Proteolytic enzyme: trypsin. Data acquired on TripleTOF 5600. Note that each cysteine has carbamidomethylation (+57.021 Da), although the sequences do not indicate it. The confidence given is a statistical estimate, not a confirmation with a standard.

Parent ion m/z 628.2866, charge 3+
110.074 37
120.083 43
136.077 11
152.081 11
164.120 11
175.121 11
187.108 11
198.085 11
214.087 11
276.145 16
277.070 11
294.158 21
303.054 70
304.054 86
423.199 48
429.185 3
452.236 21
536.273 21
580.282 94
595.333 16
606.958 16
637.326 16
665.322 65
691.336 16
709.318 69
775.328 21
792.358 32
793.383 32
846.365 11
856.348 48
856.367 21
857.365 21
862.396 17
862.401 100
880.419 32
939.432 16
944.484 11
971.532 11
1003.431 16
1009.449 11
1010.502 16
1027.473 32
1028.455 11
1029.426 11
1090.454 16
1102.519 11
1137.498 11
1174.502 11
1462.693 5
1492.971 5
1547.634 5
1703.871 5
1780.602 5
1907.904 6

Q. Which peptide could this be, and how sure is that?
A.
* HGVELEQSFM[+15.9949]EGAYNR (firm, 99%)

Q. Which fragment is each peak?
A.
ion	m/z
H immonium	110.07
F immonium	120.08
Y immonium	136.08
y1	175.12
b3-H2O	276.15
b3	294.16
b4	423.20
b5	536.27
y5	580.28
a6	637.33
b6	665.32
y6	709.32
y7-CH4SO	792.36
b7	793.38
b15-NH3 2+	846.37
y7	856.37
y7 M+1	857.37
b8-H2O	862.40
b8	880.42
y8-CH4SO	939.43
y8	1003.43
b9	1027.47
y9	1090.45
b10	1174.50

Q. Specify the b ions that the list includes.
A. b3, b4, b5, b6, b7, b8, b9 and b10.

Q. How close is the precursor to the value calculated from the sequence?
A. The calculated m/z comes out at 628.2845, for an error of +3.4 ppm.

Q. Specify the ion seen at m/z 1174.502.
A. The annotation at m/z 1174.502 is b10, which stands for the first 10 residues (HGVELEQSFM), charge 1+.